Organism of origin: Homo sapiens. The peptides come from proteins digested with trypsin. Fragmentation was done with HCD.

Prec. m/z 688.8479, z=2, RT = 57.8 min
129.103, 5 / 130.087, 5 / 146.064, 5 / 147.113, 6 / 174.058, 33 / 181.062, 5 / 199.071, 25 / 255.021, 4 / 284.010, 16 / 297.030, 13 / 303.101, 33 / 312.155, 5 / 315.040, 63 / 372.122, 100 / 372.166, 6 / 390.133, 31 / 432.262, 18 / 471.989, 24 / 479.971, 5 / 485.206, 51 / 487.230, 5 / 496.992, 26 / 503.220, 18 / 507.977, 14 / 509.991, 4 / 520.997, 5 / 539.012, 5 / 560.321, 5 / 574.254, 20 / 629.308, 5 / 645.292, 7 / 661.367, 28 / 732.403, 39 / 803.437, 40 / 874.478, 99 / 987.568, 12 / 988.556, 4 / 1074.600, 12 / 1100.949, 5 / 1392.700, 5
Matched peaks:
  147.113 y1 +K
  432.262 y3 +WV
  560.321 y4 +Q
  661.367 y5 +T
  732.403 y6 +A
  803.437 y7 +A
  874.478 y8 +A
  987.568 y9 +I
  1074.600 y10 +S
  174.058 b1 +[Acetyl]-M
  303.101 b2 +E
  390.133 b3 +S
  503.220 b4 +I
  574.254 b5 +A
  645.292 b6 +A
  129.103 y1-H2O
  130.087 y1-NH3
  372.122 b3-H2O
  485.206 b4-H2O
  146.064 a1
  487.230 ATQW internal
Assignment: [Acetyl]-MESIAAATQWVK (confident)
Chemical formula: C61H97N15O19S; Taxon: Homo sapiens; Neutral mass: 1375.681 Da; Stretches of unproven order: W10-V11